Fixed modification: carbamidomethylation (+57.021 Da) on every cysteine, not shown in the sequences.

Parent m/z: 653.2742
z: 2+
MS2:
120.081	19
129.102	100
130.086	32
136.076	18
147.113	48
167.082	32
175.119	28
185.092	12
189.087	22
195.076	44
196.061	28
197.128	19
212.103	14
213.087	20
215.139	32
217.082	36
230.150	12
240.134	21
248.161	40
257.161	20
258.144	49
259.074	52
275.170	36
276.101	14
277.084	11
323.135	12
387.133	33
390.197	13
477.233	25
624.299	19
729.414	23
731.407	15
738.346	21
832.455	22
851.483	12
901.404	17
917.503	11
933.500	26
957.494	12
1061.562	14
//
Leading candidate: EM(ox)QYNFSDQK (prob. 99%)
Modifications: oxidation on M2
Explained intensity: 52%
Bonds covered: 8 of 9
Residues the ladder does not order: E1-M2
Ions assigned:
120.08 → immonium F
129.10 → y1-18
130.09 → y1-17
136.08 → immonium Y
147.11 → y1
213.09 → b2-64
257.16 → y2-18
258.14 → y2-17
259.07 → b2-18
275.17 → y2
277.08 → b2
387.13 → b3-18
390.20 → y3
477.23 → y4
624.30 → y5
738.35 → y6
901.40 → y7

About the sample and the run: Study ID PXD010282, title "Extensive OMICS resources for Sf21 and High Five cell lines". The study covers Spodoptera frugiperda and Trichoplusia ni. The protease here was trypsin. Fragment peaks have been charge-reduced to 1+ wherever their charge could be determined.